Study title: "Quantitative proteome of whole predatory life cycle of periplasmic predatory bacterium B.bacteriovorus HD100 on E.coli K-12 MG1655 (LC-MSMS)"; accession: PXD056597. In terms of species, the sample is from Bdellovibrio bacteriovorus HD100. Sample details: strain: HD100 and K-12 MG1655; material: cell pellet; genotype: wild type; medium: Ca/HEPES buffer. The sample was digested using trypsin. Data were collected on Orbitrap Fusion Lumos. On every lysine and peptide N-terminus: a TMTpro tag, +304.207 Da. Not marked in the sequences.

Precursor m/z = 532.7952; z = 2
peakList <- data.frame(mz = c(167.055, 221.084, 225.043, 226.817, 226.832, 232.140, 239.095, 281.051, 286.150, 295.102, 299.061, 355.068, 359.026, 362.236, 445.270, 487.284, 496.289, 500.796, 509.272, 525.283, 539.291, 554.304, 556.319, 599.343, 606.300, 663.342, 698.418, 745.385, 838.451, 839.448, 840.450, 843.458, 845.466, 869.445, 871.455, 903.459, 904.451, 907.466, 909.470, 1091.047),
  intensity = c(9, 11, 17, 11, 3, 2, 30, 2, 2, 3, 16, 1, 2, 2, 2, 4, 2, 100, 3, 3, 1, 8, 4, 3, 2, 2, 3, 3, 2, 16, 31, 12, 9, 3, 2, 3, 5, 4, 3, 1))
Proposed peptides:
1) GM(+15.99)PGVAGR: highly likely
PTMs: oxidation on M2
Intensity explained: 36%
Bond coverage: 4 of 7
Protein: Tryptophan--tRNA ligase (trpS, Q6MQG1)
Residues: 180-187
Organism: Bdellovibrio bacteriovorus
Precursor neutral mass: 1063.576 Da
Fragment assignments: 232.140 -> y(2), 556.319 -> y(6), 362.236 -> b(1), 509.272 -> b(2), 663.342 -> b(4), 286.150 -> y(3)-NH3, 539.291 -> y(6)-NH3, 445.270 -> b(2)-CH4SO, 599.343 -> b(4)-CH4SO, 698.418 -> b(5)-CH4SO, 500.796 -> prec-CH4SO(2+)